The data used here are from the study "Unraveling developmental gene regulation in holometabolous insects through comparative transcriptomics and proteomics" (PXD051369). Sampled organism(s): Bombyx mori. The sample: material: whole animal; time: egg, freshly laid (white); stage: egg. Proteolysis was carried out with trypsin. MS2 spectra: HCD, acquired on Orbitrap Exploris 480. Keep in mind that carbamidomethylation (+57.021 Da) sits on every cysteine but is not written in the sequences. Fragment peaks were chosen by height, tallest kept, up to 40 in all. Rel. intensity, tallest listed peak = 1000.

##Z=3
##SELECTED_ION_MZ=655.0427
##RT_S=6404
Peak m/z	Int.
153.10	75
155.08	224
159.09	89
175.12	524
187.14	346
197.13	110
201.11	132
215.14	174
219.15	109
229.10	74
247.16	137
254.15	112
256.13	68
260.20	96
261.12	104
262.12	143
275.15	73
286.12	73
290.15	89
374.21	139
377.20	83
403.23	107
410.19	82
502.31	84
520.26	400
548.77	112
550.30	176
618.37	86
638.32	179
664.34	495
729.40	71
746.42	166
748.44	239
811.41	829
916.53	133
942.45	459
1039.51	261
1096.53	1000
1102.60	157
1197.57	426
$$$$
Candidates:
1. FVKPYIIGEGLQNMIIK | 90%
Mods: none
Molecular formula: C93H151N21O23S
Share of listed intensity explained: 17%
Backbone bonds with an ion: 7 of 16
Stretches of unproven order: F1-I6, G8-E9, G10-L11, N13-M14, I16-K17
Ions assigned:
y2: 260.20
y3^2+: 187.14
y5: 618.37
y6: 746.42
y8: 916.53
y10: 1102.60
b6: 748.44
y6-NH3: 729.40
a2: 219.15